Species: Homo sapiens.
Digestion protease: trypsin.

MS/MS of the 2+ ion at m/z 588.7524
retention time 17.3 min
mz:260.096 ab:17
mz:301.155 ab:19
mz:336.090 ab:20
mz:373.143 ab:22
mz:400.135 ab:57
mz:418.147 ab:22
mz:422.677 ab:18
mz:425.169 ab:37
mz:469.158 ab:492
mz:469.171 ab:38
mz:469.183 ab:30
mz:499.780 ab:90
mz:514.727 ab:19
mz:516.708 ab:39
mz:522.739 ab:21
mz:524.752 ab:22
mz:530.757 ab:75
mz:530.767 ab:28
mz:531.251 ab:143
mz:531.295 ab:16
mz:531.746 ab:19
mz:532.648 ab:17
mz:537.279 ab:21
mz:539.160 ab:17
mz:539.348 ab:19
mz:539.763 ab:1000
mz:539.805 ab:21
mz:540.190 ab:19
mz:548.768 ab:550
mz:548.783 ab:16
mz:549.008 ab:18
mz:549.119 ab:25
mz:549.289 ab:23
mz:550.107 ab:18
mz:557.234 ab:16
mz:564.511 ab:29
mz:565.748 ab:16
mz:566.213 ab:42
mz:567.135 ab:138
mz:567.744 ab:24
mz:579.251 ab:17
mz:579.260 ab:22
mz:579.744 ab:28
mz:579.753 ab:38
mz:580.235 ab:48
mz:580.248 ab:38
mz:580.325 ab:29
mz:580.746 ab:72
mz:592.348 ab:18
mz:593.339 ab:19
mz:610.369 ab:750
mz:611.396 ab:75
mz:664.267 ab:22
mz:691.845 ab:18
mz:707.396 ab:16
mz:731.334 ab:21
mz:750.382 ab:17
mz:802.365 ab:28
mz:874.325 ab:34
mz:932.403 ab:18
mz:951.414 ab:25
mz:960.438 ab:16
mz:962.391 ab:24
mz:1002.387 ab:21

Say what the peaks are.
- 610.369: y5
- 400.135: b2 +RY(ph)
- 567.135: b3 +S(ph)
- 874.325: b6 +PPI
- 1002.387: b7 +Q
- 593.339: y5-NH3
- 469.158: b3-H3PO4
- 549.119: b3-H2O
- 550.107: b3-NH3
- 566.213: b4-H3PO4
- 539.763: precursor-H3PO4^2
- 579.744: precursor-H2O^2
- 580.235: precursor-NH3^2
- 580.248: precursor-H2O^2 isotope

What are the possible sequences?
- RY(ph)S(ph)PPIQR - 99%